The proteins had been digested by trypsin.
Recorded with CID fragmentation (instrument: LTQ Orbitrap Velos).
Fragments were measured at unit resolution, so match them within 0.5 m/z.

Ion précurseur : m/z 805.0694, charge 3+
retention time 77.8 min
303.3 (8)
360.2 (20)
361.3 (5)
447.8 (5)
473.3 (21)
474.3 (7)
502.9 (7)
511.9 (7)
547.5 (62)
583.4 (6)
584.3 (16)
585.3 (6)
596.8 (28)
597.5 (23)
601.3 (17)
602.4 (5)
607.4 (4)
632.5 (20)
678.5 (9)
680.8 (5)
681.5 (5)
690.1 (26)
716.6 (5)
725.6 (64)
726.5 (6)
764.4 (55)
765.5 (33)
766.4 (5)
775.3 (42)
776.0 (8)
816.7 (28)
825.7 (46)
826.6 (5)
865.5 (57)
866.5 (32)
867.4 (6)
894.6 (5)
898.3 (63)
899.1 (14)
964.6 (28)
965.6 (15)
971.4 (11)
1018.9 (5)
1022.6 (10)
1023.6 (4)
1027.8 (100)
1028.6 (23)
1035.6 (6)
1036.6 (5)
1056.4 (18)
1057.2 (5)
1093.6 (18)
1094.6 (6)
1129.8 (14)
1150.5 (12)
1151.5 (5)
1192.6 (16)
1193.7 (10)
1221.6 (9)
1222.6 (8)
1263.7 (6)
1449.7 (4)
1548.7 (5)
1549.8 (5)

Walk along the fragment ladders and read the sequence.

A precursor at m/z 805.0694 with charge 3+ means a neutral mass of 2412.186 Da.

With water plus a proton (19.018) as the starting point, the y ladder from the C-terminus reads:
y2 303.3: +284.3 = a gap that could be F + H, or H + M(+15.99), or Q + R
y3 360.2: +56.9 = G
y4 473.3: +113.1 = L/I
y5 601.3: +128.0 = Q
y6 764.4: +163.1 = Y
y7 865.5: +101.1 = T
y8 964.6: +99.1 = V
y9 1035.6: +71.0 = A
y10 1150.5: +114.9 = D
y11 1221.6: +71.1 = A
Final y -> MH+: 1191.6 = a stretch of undetermined residues

Take a proton (1.007) as the start and read the b series from the N-terminus:
b 607.4: +606.4 = a stretch of undetermined residues
b 678.5: +71.1 = A
b 894.6: +216.1 = a gap that could be D + T, or E + S
b 1022.6: +128.0 = Q
b 1093.6: +71.0 = A
b 1192.6: +99.0 = V
b 1263.7: +71.1 = A
b 1449.7: +186.0 = a gap that could be W, or A + D, or E + G, or S + V
b 1548.7: +99.0 = V

Partial sequence: <606.4>A<216.1>QAVADAVTYQLG<284.3>. Mass does not tell L from I, so L stands for either.

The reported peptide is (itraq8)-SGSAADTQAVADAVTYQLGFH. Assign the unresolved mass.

(itraq8)-SGSA weighs 606.328, for the gap of 606.4.
DT weighs 216.075, for the gap of 216.1.
FH weighs 284.127, for the gap of 284.3.
Whole peptide: calculated 2412.186 Da, measured 2412.186.

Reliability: secure
What each peak is:
- y2, 303.3
- y3, 360.2
- y4, 473.3
- y5, 601.3
- y6, 764.4
- y7, 865.5
- y8, 964.6
- y9, 1035.6
- y10, 1150.5
- y11, 1221.6
- b4, 607.4
- b5, 678.5
- b7, 894.6
- b7²⁺, 447.8
- b8, 1022.6
- b9, 1093.6
- b9²⁺, 547.5
- b10, 1192.6
- b10²⁺, 596.8
- b11, 1263.7
- b11²⁺, 632.5
- b12²⁺, 690.1
- b13, 1449.7
- b13²⁺, 725.6
- b14, 1548.7
- b14²⁺, 775.3
- b15²⁺, 825.7
- b17²⁺, 971.4
- b18²⁺, 1027.8
- b19²⁺, 1056.4
- b20²⁺, 1129.8
- y5-H2O, 583.4
- y5-NH3, 584.3
- b12-H2O²⁺, 680.8
- b13-H2O²⁺, 716.6
- b15-H2O²⁺, 816.7
- b16-H2O²⁺, 898.3
- y3 isotope, 361.3
- y4 isotope, 474.3
- y5-NH3 isotope, 585.3
- y6 isotope, 765.5
- y7 isotope, 866.5
- y8 isotope, 965.6
- b8 isotope, 1023.6
- b9 isotope, 1094.6
- y10 isotope, 1151.5
- b10 isotope, 1193.7
- y11 isotope, 1222.6
- b14 isotope, 1549.8